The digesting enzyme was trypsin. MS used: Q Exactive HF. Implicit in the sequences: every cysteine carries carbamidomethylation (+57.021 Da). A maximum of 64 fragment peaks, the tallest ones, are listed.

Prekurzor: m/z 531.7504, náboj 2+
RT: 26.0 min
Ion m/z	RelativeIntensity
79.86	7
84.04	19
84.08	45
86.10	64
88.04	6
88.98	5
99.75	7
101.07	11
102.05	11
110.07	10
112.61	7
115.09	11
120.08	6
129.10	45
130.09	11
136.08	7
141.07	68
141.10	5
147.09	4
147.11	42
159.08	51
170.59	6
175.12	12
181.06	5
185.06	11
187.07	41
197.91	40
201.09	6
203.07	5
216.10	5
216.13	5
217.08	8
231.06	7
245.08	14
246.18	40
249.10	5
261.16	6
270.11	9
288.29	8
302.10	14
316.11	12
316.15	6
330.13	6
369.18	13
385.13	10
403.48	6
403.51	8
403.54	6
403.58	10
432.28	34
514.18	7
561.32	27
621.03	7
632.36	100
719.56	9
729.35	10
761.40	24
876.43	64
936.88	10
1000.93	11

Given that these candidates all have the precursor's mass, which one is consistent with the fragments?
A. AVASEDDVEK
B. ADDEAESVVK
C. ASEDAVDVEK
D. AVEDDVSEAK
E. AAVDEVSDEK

Best fit: B
Matched b and y ions per candidate: 1 for A, 9 for B, 2 for C, 1 for D and 1 for E.

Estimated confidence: 0.99
Peak annotations: {"632.36": "y6", "876.43": "y8", "159.08": "a2", "84.08": "imm K-NH3", "129.10": "y1-H2O", "147.11": "y1", "187.07": "b2", "246.18": "y2", "432.28": "y4", "561.32": "y5", "761.40": "y7", "84.04": "imm E-H2O", "302.10": "b3", "245.08": "int. DE", "316.11": "int. DEA", "102.05": "imm E", "130.09": "y1-NH3", "217.08": "int. ES", "231.06": "int. DD", "88.04": "imm D", "201.09": "int. EA", "316.15": "int. ESV", "330.13": "int. EAE", "203.07": "int. DD-CO"}